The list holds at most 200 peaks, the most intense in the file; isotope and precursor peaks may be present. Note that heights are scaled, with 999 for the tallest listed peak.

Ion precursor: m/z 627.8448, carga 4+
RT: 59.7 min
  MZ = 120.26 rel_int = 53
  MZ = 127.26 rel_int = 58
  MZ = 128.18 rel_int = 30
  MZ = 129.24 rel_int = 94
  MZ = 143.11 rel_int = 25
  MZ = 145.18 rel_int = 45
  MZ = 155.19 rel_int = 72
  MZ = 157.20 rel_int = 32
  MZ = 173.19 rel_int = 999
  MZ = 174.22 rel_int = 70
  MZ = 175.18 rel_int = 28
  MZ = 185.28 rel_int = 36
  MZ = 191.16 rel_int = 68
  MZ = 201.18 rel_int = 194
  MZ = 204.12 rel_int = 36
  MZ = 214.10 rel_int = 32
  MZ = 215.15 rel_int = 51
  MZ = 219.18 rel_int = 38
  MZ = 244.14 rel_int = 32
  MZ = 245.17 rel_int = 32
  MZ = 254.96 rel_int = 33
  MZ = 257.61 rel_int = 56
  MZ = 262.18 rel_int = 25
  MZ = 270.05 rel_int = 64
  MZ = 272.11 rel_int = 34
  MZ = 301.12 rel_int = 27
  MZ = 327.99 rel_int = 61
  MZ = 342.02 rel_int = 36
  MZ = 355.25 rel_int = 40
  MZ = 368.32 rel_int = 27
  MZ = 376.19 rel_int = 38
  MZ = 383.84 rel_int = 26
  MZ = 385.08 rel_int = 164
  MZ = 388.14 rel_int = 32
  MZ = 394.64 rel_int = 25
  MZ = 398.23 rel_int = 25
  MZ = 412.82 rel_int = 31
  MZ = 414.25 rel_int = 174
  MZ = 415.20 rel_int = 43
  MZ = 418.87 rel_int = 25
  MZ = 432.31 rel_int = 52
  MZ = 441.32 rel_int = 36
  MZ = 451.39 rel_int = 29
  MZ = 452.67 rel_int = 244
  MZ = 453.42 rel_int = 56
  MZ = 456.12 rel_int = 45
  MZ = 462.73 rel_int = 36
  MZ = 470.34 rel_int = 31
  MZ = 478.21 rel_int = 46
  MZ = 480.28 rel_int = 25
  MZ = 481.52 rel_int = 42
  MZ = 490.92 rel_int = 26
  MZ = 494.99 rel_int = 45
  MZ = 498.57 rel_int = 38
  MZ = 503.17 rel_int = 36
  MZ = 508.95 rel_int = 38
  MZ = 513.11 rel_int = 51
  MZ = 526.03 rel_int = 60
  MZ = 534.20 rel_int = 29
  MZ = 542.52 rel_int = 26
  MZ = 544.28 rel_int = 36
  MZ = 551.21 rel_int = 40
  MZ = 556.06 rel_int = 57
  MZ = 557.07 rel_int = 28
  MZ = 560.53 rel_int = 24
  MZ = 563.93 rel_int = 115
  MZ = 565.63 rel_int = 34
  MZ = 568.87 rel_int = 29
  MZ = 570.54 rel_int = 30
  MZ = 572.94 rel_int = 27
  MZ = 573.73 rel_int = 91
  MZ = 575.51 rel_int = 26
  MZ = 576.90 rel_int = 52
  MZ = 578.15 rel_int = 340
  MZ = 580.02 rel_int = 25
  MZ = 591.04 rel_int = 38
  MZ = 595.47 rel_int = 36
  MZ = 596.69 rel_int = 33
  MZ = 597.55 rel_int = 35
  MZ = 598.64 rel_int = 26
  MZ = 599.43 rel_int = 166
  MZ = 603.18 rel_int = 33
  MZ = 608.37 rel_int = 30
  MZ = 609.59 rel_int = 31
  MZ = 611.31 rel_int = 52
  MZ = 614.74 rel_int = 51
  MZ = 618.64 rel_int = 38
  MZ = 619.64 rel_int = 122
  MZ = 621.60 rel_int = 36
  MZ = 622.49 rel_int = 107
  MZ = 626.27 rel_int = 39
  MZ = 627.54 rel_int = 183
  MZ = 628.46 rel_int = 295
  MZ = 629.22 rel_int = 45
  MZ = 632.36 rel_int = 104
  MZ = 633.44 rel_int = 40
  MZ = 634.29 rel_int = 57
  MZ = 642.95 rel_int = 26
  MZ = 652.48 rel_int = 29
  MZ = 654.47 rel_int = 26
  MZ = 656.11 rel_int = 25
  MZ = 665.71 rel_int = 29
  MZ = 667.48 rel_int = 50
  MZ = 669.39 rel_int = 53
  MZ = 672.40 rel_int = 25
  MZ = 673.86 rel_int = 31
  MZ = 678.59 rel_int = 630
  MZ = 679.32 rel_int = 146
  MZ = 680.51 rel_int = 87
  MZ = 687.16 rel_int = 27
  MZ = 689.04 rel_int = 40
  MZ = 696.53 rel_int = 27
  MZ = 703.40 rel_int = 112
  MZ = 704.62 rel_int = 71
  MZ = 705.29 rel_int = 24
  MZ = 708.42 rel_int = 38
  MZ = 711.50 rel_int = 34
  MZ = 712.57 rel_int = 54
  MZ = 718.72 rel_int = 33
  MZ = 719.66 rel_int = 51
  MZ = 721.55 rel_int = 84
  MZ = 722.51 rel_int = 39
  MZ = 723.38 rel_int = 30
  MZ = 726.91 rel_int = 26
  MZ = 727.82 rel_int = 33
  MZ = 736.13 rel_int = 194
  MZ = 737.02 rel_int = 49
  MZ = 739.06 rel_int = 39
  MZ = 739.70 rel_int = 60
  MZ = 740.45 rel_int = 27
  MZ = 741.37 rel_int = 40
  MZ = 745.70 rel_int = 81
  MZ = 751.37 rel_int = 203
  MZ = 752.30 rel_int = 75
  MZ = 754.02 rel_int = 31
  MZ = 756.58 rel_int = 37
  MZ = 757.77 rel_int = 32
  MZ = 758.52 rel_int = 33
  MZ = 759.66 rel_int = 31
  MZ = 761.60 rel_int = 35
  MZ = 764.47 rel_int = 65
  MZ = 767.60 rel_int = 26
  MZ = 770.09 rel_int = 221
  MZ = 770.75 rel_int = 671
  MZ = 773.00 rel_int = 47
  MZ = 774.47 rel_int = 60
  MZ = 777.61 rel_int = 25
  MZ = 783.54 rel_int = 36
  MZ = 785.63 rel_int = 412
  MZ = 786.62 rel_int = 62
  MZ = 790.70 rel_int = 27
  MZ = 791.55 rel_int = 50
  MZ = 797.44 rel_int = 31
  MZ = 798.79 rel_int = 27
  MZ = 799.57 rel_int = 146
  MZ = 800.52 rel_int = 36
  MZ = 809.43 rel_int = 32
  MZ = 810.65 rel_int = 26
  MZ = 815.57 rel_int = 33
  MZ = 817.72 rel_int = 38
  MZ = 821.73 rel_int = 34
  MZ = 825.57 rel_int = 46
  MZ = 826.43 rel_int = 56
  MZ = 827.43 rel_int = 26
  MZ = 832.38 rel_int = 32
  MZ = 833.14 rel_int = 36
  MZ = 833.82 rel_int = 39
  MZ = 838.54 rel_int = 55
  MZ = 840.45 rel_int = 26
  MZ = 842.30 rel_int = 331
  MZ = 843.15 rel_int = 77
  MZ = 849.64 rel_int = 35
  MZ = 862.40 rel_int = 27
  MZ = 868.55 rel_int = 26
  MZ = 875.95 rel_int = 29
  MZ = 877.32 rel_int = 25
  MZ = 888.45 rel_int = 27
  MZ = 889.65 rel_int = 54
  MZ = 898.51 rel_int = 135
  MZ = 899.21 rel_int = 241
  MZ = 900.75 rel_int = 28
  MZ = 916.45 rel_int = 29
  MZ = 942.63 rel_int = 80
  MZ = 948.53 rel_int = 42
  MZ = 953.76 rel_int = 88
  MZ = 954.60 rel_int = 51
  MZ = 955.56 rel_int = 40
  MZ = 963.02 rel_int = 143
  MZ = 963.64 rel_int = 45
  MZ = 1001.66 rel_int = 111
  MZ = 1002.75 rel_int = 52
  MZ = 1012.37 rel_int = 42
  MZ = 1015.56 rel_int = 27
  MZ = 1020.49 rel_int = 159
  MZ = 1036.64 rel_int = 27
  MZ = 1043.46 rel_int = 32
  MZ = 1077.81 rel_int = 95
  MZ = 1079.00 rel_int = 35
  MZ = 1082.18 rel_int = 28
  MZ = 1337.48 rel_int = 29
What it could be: {"SIGPDDQLIVDPEKTTSLGKPIGK": "99%"}
Formula: C110H186N28O38
Error: +0.7 ppm
Share of listed intensity explained: 35%
Cleavages seen: 15 of 23
Specificity: one end was not made by the enzyme
Fragment annotation: [(204.12, "y2 +GK"), (414.25, "y4 +PI"), (599.43, "y6 +GK"), (712.57, "y7 +L"), (799.57, "y8 +S"), (1001.66, "y10 +TT"), (678.59, "y13²⁺ +PEK"), (452.67, "y13³⁺"), (736.13, "y14²⁺ +D"), (785.63, "y15²⁺ +V"), (842.30, "y16²⁺ +I"), (898.51, "y17²⁺ +L"), (963.02, "y18²⁺ +Q"), (1077.81, "y20²⁺ +DD"), (751.37, "y21³⁺ +P"), (201.18, "b2 +SI"), (355.25, "b4 +GP"), (826.43, "b8"), (129.24, "y1-H2O"), (953.76, "y18-H2O²⁺"), (173.19, "a2"), (1020.49, "b10-H2O or y19²⁺"), (415.20, "y4+i"), (800.52, "y8+i"), (827.43, "b8+i"), (1002.75, "y10+i")]

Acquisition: Organism: Methylorubrum extorquens PA1. Sample conditions: strain: PA1; material: bacterial cells; setting: in planta (Arabidopsis thaliana phyllosphere). The digesting enzyme was trypsin. Spectra were acquired by HCD fragmentation; the instrument was Orbitrap Fusion. The fragment scans are low resolution (about ±0.5 m/z).